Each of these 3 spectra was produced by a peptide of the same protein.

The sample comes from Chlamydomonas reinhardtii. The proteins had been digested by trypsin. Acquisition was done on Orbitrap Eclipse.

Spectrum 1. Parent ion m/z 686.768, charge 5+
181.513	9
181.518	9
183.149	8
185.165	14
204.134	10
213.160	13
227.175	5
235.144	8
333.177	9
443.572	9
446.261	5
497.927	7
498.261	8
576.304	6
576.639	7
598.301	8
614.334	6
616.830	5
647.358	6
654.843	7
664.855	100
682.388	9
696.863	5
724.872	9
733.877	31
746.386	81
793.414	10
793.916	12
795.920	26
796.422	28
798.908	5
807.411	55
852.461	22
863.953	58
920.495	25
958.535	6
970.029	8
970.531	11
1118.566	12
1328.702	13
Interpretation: VIEKHSSVEGEITGFLLVYPLC(cam)YIHVIEGK
Chance of being right: 0.99
Annotated peaks: 664.86 [y11++], 746.39 [y12++], 863.95 [b16++], 807.41 [b15++], 733.88 [b14++], 796.42 [y13++ 13C], 795.92 [y13++], 920.50 [b17++], 852.46 [y14++], 185.17 [a2], 213.16 [b2], 1328.70 [y11], 1118.57 [y9], 970.53 [b18++ 13C], 204.13 [y2], 333.18 [y3], 724.87 [b14-H2O++], 443.57 [y11+++], 682.39 [y6], 598.30 [b11++], 970.03 [b18++], 498.26 [y12+++ 13C], 654.84 [b12++], 576.64 [b16+++ 13C], 497.93 [y12+++], 958.54 [y8], 576.30 [b16+++], 227.18 [internal-LL], 446.26 [y4]

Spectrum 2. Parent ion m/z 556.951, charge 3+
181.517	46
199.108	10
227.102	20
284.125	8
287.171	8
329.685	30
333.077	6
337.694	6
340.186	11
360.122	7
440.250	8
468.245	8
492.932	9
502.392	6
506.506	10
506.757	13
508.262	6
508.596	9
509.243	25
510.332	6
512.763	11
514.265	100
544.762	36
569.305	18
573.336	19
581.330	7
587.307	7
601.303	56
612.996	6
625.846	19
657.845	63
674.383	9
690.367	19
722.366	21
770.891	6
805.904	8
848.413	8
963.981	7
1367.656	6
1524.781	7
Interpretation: AGPELLAPM(ox)DPETRR
Chance of being right: 0.99
Annotated peaks: 514.27 [y13+++], 657.85 [y11++], 601.30 [y10++], 544.76 [y9++], 329.69 [y5++], 509.24 [y8++], 722.37 [y12++], 625.85 [y11-CH4SO++], 690.37 [y12-CH4SO++], 569.31 [y10-CH4SO++], 340.19 [internal-PEL], 512.76 [y9-CH4SO++], 440.25 [a5], 468.25 [b5], 284.13 [internal-GPE], 581.33 [b6], 360.12 [internal-PM(ox)D], 770.89 [y13++]

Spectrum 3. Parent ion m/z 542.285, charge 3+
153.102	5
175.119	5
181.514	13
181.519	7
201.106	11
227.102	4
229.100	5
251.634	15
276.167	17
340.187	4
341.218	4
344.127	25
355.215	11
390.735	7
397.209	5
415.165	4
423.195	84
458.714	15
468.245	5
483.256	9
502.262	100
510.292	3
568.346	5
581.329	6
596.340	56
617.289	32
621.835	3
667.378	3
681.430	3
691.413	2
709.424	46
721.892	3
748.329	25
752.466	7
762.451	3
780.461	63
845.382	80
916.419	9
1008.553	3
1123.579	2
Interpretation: KAGPELLAPMDPETR
Chance of being right: 0.99
Annotated peaks: 502.26 [y4], 423.20 [y7++], 845.38 [y7], 780.46 [b8], 596.34 [b6], 709.42 [b7], 617.29 [y5], 748.33 [y6], 344.13 [internal-PMD], 276.17 [y2], 251.63 [y4++], 458.71 [y8++], 201.11 [internal-PM-CO], 355.22 [b7++], 483.26 [b5], 916.42 [y8], 390.74 [b8++], 752.47 [a8], 397.21 [internal-GPEL], 175.12 [y1], 229.10 [internal-PM], 568.35 [a6], 340.19 [internal-PEL], 415.17 [internal-APMD], 227.10 [internal-PE], 762.45 [b8-H2O], 681.43 [a7], 1008.55 [b10], 691.41 [b7-H2O], 1123.58 [b11]

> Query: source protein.
Inner-arm dynein f/I1 light chain (MOT7, A0A2K3E783).

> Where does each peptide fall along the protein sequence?
VIEKHSSVEGEITGFLLVYPLCYIHVIEGK (60-89), KAGPELLAPMDPETR (164-178), AGPELLAPMDPETRR (165-179).

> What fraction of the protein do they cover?
Residue count: 46 covered of 238 total (19%).